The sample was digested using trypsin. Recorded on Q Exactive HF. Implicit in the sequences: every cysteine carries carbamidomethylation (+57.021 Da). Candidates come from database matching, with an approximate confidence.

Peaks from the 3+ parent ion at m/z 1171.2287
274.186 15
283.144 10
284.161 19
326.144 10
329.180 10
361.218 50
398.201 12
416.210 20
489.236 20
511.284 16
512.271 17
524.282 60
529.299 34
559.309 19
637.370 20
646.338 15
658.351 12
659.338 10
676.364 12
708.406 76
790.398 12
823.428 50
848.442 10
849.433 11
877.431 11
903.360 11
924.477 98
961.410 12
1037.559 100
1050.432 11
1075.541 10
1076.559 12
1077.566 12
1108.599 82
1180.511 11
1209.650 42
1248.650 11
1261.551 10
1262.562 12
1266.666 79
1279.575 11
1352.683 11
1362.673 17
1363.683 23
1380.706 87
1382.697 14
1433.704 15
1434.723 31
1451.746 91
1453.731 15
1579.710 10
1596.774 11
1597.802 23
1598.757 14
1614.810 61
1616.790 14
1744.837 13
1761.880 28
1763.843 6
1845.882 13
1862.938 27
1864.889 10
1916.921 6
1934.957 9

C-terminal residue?
Residue: arginine (R).

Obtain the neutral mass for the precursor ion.
Computed: 3510.664 Da. Method: (m/z − 1.00728) × 3.

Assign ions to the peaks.
274.186	y2
361.218	y3
524.282	y4
637.370	y5
708.406	y6
823.428	y7
924.477	y8
1037.559	y9
1108.599	y10
1209.650	y11
1266.666	y12
1380.706	y13
1451.746	y14
1614.810	y15
1761.880	y16
1862.938	y17
416.210	b4
529.299	b5
676.364	b6
790.398	b7
877.431	b8
1248.650	y12-H2O
1363.683	y13-NH3
1434.723	y14-NH3
1597.802	y15-NH3
1744.837	y16-NH3
1845.882	y17-NH3
1916.921	y18-NH3
284.161	b3-H2O
398.201	b4-H2O
511.284	b5-H2O
512.271	b5-NH3
658.351	b6-H2O
659.338	b6-NH3
1262.562	b12-NH3
329.180	int TIN

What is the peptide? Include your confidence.
STINLFNSMGDVGGNAATFYANGTALTDALYSVR
Certainty: near certain, 99%

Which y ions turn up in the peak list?
y2, y3, y4, y5, y6, y7, y8, y9, y10, y11, y12, y13, y14, y15, y16 and y17.